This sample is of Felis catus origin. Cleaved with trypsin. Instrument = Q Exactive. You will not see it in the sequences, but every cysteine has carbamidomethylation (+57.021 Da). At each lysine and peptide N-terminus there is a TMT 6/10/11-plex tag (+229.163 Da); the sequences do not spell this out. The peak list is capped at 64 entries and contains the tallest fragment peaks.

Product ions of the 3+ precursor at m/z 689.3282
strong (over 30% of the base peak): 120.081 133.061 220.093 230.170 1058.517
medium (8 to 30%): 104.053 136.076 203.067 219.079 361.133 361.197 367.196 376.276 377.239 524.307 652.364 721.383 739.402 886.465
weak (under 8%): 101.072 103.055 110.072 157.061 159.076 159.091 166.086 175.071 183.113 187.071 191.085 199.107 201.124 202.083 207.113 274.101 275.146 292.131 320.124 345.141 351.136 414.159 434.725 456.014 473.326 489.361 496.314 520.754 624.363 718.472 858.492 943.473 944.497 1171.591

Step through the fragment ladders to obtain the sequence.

The precursor at m/z 689.3282 with charge 3+ has a neutral mass of 2064.963 Da.

Reading the y ions from the C-terminus, with water plus a proton (19.018) as the start:
y1 133.061: +114.043 = N
y2 220.093: +87.032 = S
y3 351.136: +131.043 = M
Subtracting the last y ion from MH+: 1714.83 = a gap that this step does not resolve

Reading the b ions from the N-terminus, with a proton (1.007) as the start:
b1 377.239: +376.232 = F with the terminal +229.16
b2 524.307: +147.068 = F
b3 652.364: +128.057 = Q
b4 739.402: +87.038 = S
b5 886.465: +147.063 = F
b6 943.473: +57.008 = G
b7 1058.517: +115.044 = D
b8 1171.591: +113.074 = L/I

The complement of y 351.136 lies 544.25 from b 1171.591: a gap that this step does not resolve

From these steps alone: FFQSFGDL<544.25>MSN. L stands for leucine or isoleucine, which have the same mass.

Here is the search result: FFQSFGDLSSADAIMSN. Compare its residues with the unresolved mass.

- SSADAI: calculated 544.249, observed 544.25
Its calculated mass is 2064.967 Da, and the precursor gives 2064.963.

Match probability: 99%
Assignments:
mz,ion
101.072,imm Q
104.053,imm M
120.081,imm F
133.061,y1
157.061,internal-SS-H2O
159.076,internal-SA
175.071,internal-SS
183.113,internal-LS-H2O
187.071,internal-AD
191.085,internal-MS-CO
201.124,internal-LS
202.083,y2-H2O
203.067,y2-NH3
219.079,internal-MS
220.093,y2
230.170,whole tag
274.101,internal-SAD
292.131,internal-SFG
320.124,internal-FGD
345.141,internal-SADA
351.136,y3
361.133,internal-SSAD
377.239,b1
496.314,a2
524.307,b2
624.363,a3
652.364,b3
721.383,b4-H2O
739.402,b4
886.465,b5
943.473,b6
1058.517,b7
1171.591,b8